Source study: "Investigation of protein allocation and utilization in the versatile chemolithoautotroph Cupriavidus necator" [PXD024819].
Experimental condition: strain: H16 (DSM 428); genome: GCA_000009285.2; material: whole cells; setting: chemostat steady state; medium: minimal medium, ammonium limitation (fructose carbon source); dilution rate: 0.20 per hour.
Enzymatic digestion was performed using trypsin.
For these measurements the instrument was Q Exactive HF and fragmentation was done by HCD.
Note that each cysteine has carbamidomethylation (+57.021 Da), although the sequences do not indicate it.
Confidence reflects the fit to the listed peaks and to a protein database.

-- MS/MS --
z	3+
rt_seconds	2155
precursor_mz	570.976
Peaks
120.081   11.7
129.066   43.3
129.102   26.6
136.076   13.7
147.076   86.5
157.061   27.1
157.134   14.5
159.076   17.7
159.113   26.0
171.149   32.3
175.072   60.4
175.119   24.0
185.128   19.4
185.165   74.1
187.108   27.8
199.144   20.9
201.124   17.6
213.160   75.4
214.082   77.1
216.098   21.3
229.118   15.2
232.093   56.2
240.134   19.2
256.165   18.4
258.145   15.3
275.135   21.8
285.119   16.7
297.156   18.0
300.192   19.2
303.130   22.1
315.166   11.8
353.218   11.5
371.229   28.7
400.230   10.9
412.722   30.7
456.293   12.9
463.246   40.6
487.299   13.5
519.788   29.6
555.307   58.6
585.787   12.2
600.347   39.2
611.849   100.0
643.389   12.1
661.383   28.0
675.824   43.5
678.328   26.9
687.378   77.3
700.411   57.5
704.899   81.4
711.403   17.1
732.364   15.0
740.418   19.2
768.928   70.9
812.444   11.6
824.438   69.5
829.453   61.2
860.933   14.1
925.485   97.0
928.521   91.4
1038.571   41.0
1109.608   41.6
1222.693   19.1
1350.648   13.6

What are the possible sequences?
SSGASVLAITHSGSPLAR
Chance of being right: 99%

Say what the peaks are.
int GA 129.066
a2 147.076
b2-H2O 157.061
int LA-CO 157.134
int AS 159.076
int SV-CO 159.113
b2 175.072
y1 175.119
int LA 185.128
int SV 187.108
b3-H2O 214.082
int SGA 216.098
b3 232.093
int ASV-H2O 240.134
int ASV 258.145
a4 275.135
b4-H2O 285.119
int SVL 300.192
b4 303.130
int GASV 315.166
int ASVL 371.229
y8++ 412.722
y4 456.293
y9++ 463.246
y10++ 519.788
y11++ 555.307
y6 600.347
y12++ 611.849
y13++ 661.383
y7 687.378
y14++ 704.899
y15++ 740.418
y16++ 768.928
y17++ 812.444
y8 824.438
y9 925.485
y10 1038.571
y11 1109.608
y12 1222.693
Looks chimeric with: IVVEGGVAAGIR (2+, m/z 570.84): b2 213.160, y5 487.299, y7 643.389, y8 700.411, y9 829.453, y10 928.521